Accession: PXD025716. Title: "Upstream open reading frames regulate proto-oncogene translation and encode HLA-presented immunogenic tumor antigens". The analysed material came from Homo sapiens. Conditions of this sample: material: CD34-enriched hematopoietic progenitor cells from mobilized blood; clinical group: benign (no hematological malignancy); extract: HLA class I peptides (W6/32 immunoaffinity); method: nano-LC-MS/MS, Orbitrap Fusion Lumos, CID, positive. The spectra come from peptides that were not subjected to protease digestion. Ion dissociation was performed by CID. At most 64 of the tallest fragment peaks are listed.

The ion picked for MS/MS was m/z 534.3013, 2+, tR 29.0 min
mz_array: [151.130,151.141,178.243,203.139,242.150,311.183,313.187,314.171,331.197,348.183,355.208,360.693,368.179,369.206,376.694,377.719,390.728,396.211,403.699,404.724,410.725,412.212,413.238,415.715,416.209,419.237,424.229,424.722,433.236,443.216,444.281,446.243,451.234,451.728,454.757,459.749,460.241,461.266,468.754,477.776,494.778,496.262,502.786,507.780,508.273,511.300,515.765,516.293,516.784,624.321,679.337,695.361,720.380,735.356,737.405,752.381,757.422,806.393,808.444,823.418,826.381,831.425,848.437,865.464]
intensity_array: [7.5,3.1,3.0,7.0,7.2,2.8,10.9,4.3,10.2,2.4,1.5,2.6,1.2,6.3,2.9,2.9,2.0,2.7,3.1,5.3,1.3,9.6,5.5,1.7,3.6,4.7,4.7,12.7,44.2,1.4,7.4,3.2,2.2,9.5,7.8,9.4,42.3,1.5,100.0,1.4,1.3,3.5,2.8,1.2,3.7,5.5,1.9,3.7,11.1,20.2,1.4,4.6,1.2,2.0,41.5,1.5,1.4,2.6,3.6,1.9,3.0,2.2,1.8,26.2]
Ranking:
#1 GPRNAQIQAL	very strong, 99%
Formula: C45H78N16O14 | Calculated monoisotopic mass: 1066.5883 Da | Backbone bonds with an ion: 6 of 9 | Neutral mass: 1066.588 Da
Peak annotations:
- y2+, 203.139
- int(QI), 242.150
- b3+, 311.183
- y3-H2O+, 313.187
- y3-NH3+, 314.171
- y3+, 331.197
- b7-NH3++, 360.693
- b7++, 369.206
- b8-H2O++, 424.229
- b8-NH3++, 424.722
- b8++, 433.236
- y4+, 444.281
- b9-H2O++, 459.749
- b9-NH3++, 460.241
- b9++, 468.754
- b5+, 496.262
- b6+, 624.321
- b7-NH3+, 720.380
- b7+, 737.405
- y7+, 757.422
- b8-NH3+, 848.437
- b8+, 865.464